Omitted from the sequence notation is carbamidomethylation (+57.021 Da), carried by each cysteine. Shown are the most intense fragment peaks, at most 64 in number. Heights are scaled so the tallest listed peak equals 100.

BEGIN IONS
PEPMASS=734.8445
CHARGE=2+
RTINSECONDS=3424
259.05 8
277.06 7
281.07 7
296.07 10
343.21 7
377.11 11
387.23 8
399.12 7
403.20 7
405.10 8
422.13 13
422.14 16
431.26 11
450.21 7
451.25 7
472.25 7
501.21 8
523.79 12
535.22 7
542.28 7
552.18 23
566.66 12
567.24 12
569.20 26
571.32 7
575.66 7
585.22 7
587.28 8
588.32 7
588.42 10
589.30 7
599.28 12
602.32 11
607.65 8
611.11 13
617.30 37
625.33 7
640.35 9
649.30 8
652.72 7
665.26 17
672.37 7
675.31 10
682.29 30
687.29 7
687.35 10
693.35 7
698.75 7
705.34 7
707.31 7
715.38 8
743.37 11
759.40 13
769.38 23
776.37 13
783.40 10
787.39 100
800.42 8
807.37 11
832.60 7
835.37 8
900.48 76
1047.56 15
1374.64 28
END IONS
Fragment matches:
422.13: y3 +CNE
569.20: y4 +F
682.29: y5 +I
617.30: b6
787.39: b8 +GI
900.48: b9 +I
1047.56: b10 +F
405.10: y3-17
552.18: y4-17
665.26: y5-17
835.37: y7-17
599.28: b6-18
769.38: b8-18
589.30: a6
759.40: a8
431.26: FGII internal
First choice: VTDGPFGIIFCNE, 65%
Measured neutral mass: 1467.674 Da

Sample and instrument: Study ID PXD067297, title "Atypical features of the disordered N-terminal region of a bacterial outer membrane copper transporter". The sample was prepared from Caulobacter vibrioides NA1000. Experimental condition: strain: NA1000; medium: PYE. Peptides were generated by digestion with trypsin. The instrument used was timsTOF Pro.